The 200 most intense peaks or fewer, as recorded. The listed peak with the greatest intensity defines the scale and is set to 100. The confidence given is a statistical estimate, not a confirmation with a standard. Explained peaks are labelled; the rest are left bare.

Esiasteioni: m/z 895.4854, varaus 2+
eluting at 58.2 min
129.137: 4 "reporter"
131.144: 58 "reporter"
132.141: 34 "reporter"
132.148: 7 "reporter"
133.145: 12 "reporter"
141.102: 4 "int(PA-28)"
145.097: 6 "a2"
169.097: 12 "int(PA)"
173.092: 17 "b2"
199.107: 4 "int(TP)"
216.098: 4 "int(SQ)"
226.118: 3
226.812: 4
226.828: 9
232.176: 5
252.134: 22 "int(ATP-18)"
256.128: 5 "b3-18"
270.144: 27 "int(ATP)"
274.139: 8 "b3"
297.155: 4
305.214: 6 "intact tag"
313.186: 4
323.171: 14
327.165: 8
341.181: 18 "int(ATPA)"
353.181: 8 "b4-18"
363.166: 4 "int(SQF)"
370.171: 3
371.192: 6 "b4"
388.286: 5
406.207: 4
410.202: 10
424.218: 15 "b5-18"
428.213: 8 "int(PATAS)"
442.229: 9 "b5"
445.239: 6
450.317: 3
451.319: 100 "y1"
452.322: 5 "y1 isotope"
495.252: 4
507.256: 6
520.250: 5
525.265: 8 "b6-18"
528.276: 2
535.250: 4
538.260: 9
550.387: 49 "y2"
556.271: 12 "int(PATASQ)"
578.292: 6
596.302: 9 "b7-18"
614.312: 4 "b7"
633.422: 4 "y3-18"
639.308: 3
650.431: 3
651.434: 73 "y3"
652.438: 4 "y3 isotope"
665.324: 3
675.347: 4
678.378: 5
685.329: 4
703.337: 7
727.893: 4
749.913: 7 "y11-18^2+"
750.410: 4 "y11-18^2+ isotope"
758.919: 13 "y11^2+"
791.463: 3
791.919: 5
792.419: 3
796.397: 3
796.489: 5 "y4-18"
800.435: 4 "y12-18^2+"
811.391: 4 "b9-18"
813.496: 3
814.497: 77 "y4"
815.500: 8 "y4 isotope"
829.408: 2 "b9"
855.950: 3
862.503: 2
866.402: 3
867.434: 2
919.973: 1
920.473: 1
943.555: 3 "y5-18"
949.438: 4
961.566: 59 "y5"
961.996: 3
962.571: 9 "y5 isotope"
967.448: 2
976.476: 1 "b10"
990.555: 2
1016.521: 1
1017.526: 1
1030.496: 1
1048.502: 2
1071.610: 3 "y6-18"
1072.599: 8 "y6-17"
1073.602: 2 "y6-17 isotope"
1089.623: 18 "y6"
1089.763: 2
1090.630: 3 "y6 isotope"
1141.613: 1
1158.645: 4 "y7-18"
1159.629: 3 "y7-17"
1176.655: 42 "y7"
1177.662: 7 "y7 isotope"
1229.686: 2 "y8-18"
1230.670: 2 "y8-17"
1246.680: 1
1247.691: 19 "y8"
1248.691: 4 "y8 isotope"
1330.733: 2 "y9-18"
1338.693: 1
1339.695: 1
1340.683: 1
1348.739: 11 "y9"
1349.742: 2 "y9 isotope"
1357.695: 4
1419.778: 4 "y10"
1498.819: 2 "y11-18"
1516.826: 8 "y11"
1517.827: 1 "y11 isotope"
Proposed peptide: TATPATASQFYTVK[TMTpro]
Match confidence: high
Other candidates: none close
Mods: a TMTpro tag on K14
Molecular formula: C75[13C]7H129N17[15N]2O25
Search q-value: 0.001
Observed mass: 1788.956 Da
Residues whose order the peaks leave open: T1-A2

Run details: For digestion, trypsin was used. Analysis was carried out on Orbitrap Fusion Lumos.